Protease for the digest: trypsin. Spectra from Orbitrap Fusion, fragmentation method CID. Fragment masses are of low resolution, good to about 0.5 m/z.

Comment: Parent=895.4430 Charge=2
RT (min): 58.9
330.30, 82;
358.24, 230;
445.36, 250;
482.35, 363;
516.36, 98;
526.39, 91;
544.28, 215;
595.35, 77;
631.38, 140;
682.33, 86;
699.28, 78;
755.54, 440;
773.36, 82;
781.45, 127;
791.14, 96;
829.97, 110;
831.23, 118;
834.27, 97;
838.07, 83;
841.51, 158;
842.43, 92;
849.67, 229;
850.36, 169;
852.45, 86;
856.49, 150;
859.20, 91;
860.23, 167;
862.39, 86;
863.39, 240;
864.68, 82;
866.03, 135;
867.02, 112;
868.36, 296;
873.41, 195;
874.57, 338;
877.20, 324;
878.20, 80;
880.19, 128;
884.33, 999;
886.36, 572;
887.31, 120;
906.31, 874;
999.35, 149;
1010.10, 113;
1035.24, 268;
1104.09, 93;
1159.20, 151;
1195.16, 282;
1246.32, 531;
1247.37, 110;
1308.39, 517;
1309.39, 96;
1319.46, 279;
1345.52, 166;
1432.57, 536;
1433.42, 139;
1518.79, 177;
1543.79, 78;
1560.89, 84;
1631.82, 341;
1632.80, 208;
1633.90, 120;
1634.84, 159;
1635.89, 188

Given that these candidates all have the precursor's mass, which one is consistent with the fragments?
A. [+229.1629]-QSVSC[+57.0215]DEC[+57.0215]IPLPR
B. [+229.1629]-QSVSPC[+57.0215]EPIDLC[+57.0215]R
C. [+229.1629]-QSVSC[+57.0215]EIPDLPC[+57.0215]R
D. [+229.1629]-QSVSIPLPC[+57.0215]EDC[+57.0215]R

Answer: A
Matched b and y ions by option: 19 for A, 9 for B, 10 for C and 9 for D.

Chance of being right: 0.99
Identified fragments: 884.33: y7, 906.31: b6, 886.36: p-H2O^2+, 1432.57: y12, 1246.32: y10, 1308.39: b9, 755.54: y6, 482.35: y4, 1035.24: b7, 445.36: b2, 358.24: b1, 544.28: b3, 1518.79: b11, 1345.52: y11, 1159.20: y9, 999.35: y8, 631.38: b4, 1433.42: y12 isotope, 1247.37: y10 isotope, 516.36: a3, 1309.39: b9 isotope, 791.14: b5, 526.39: b3-H2O, 330.30: a1, 773.36: b5-H2O, 595.35: y5